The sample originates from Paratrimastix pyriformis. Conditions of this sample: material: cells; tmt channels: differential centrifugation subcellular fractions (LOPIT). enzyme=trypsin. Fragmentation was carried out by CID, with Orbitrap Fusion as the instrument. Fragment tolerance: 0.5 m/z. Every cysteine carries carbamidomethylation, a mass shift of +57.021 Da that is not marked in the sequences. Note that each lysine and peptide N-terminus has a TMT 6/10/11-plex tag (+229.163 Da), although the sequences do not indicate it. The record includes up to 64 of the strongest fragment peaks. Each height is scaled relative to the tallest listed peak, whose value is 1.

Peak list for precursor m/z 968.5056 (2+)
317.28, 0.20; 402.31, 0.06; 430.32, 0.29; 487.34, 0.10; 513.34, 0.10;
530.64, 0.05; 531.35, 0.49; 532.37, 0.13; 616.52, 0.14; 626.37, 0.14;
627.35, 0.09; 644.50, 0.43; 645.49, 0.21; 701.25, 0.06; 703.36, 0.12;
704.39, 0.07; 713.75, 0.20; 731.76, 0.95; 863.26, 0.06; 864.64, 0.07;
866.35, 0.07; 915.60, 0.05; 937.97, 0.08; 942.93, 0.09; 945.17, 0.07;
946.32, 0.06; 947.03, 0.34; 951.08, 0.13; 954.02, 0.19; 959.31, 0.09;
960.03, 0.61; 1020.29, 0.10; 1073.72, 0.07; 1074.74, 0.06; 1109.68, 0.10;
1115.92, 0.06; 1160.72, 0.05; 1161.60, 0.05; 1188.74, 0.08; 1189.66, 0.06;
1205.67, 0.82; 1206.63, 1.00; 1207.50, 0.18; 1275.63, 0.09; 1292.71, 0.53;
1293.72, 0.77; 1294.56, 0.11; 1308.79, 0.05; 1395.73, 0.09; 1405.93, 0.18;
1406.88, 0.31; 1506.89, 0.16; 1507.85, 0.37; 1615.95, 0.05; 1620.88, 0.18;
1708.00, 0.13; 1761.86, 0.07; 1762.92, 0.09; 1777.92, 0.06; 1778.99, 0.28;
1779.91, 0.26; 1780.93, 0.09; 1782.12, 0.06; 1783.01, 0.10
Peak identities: 1205.67 y(11); 1292.71 y(12) +S; 1405.93 y(13) +L; 1506.89 y(14) +T; 317.28 b(1) +S; 430.32 b(2) +L; 531.35 b(3) +T; 644.50 b(4) +L; 731.76 b(5) +S; 915.60 b(7) +PS; 1073.72 b(9) +GT; 1160.72 b(10) +S; 1761.86 b(15); 1188.74 y(11)-NH3; 1275.63 y(12)-NH3; 513.34 b(3)-H2O; 626.37 b(4)-H2O; 402.31 a(2); 616.52 a(4); 703.36 y(13)^2+ or a(5); 532.37 b(3) iso1; 645.49 b(4) iso1; 1074.74 b(9) iso1; 1189.66 y(11)-NH3 iso1; 1762.92 b(15) iso1
Top hit: SLTLSPSGTSFSGYFR
Probability: 0.99
Mass error: +1.3 ppm | Intensity explained: 45% | Protein's organism: Paratrimastix pyriformis | Termini: one end was not made by the enzyme | Residues the ladder does not order: P6-S7, G8-T9, F11-F15